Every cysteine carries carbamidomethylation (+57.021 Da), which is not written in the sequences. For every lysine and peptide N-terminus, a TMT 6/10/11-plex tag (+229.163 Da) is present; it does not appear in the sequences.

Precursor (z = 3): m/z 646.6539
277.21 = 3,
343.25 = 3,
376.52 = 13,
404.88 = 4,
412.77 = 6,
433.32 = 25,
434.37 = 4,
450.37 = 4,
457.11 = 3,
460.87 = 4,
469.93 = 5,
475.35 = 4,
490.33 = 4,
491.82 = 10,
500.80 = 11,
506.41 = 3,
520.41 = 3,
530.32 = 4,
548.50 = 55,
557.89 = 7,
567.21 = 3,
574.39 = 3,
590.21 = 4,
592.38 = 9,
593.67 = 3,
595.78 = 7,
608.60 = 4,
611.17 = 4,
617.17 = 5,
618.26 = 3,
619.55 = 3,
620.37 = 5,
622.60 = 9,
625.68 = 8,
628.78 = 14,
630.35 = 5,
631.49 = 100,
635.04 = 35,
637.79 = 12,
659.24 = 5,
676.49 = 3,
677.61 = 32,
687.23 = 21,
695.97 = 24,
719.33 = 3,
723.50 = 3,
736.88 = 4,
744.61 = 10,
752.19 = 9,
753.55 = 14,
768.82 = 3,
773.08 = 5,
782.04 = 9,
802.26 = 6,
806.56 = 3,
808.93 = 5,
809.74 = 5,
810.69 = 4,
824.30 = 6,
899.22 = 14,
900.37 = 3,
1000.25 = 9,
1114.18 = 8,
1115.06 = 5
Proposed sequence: QSFCFTNFEN(+0.98)GK
P(correct): 99%
Could also be: -
Modifications: deamidation on N10
Formula: C81[13C]8H130N18[15N]2O26S
Calculated monoisotopic mass: 1936.9395 Da
Error: +0.2 ppm
Intensity explained: 61%
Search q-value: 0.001
Species: Homo sapiens
Observed mass: 1936.940 Da
Labelled peaks: {"y2": 433.32, "y2 isotope": 434.37, "y6++": 469.93, "b6-H2O++": 491.82, "b6++": 500.80, "y7++": 520.41, "y3": 548.50, "b7++": 557.89, "b3": 592.38, "b8++": 631.49, "y4": 677.61, "b9-H2O++ or b9-NH3++": 687.23, "b9++": 695.97, "b10-H2O++": 744.61, "b4": 752.19, "b10++": 753.55, "b11++ or y11-H2O++": 782.04, "y5": 824.30, "b5": 899.22, "b5 isotope": 900.37, "b6": 1000.25}

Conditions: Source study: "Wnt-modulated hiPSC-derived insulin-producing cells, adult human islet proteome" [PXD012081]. The sample comes from Homo sapiens. Conditions of this sample: run type: fraction series; material: hiPSC-derived pancreatic endocrine cells and adult pancreatic islets (mixed in TMT pool); extract: basic pH reversed-phase peptide fraction. Protease for the digest: trypsin. Recorded with CID fragmentation (instrument: Orbitrap Fusion). Low-resolution MS/MS; allow 0.5 m/z on fragment masses.